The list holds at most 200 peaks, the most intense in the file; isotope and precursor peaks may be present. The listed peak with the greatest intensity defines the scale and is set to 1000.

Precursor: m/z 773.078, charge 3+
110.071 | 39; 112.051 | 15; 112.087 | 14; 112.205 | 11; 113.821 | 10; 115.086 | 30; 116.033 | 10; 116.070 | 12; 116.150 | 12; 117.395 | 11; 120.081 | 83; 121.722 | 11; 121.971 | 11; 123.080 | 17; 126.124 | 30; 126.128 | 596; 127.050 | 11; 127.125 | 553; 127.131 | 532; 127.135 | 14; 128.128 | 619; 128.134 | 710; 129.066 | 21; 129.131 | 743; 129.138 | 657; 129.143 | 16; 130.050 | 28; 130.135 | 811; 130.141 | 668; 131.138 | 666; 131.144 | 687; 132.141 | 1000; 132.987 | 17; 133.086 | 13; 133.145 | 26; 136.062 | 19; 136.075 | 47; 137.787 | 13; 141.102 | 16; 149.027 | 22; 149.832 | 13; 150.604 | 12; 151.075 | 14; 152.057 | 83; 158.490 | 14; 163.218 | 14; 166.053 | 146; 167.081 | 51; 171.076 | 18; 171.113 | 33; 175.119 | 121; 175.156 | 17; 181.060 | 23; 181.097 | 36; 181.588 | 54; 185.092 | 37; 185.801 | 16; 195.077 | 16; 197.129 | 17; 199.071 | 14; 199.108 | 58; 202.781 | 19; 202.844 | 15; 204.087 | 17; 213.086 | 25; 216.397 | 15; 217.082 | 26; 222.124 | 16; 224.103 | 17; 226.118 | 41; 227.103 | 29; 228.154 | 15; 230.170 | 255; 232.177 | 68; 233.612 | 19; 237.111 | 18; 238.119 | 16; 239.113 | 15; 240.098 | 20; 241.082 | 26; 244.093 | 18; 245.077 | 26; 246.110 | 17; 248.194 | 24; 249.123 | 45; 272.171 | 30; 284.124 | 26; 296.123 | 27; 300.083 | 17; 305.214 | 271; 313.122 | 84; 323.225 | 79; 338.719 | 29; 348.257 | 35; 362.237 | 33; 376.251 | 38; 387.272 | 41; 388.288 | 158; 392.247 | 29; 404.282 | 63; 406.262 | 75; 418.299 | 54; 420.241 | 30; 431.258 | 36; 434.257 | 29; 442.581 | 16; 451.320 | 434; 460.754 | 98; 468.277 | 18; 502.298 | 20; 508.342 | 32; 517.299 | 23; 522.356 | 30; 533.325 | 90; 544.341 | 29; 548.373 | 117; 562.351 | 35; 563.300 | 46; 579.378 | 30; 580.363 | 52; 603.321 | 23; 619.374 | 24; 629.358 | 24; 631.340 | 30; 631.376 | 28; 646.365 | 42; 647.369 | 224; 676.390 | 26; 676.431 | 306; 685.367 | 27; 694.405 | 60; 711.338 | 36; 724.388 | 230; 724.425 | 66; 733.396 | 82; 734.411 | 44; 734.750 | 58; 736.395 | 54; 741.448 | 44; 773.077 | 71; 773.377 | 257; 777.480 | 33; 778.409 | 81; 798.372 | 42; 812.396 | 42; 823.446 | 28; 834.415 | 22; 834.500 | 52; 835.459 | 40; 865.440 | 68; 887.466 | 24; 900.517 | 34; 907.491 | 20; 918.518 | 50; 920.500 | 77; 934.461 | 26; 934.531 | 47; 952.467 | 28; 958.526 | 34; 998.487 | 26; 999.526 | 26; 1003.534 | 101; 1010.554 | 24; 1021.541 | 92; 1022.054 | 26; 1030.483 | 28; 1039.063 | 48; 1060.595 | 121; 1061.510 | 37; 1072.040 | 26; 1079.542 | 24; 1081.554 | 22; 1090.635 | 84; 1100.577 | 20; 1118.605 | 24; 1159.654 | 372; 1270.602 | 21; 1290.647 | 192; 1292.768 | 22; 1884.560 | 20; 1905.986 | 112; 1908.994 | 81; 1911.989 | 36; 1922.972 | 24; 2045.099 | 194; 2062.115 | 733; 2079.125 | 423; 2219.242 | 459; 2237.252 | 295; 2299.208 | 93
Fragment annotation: 132.141 is reporter ion | 130.135 is reporter ion | 129.131 is reporter ion | 128.134 is reporter ion | 131.144 is reporter ion | 130.141 is reporter ion | 131.138 is reporter ion | 129.138 is reporter ion | 128.128 is reporter ion | 126.128 is reporter ion | 127.125 is reporter ion | 127.131 is reporter ion | 451.320 is y1 | 1159.654 is b8-H3PO4 | 676.431 is y3 | 305.214 is whole tag | 1060.595 is y7 | 1090.635 is b7 | 406.262 is b1 | 773.077 is parent+++ | 736.395 is b4 | 834.500 is y5 | 934.531 is b6 | 812.396 is b12-H2O++ | 835.459 is b5 | 562.351 is y2-NH3 | 777.480 is y4 | 126.124 is reporter ion | 579.378 is y2 | 338.719 is y3++ | 133.145 is reporter ion | 284.124 is int PEG | 907.491 is y14-H3PO4++ | 129.143 is reporter ion | 112.087 is immonium R-NH3 | 127.135 is reporter ion
Shortlist: {"(+304.21)-TWGSVVRS(+79.97)PEGTPQK(+304.21)": "99%"}
PTMs: a TMTpro tag on the N-terminus, phosphorylation on S8 and a TMTpro tag on K15
Formula: C87[13C]14H164N23[15N]4O32P
Calculated mass: 2316.2124 Da
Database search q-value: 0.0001
Protein match: Zinc finger C3HC-type protein 1 (Zc3hc1, Q80YV2)
Order not shown by the fragments: W2-S4, P9-E10

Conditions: Sample: Mus musculus. The sample: material: chondrocytes; extract: phosphopeptide enriched (Fe-NTA); fraction: 05. Protein cleavage by trypsin. The mass spectrometer used for acquisition was Orbitrap Fusion Lumos.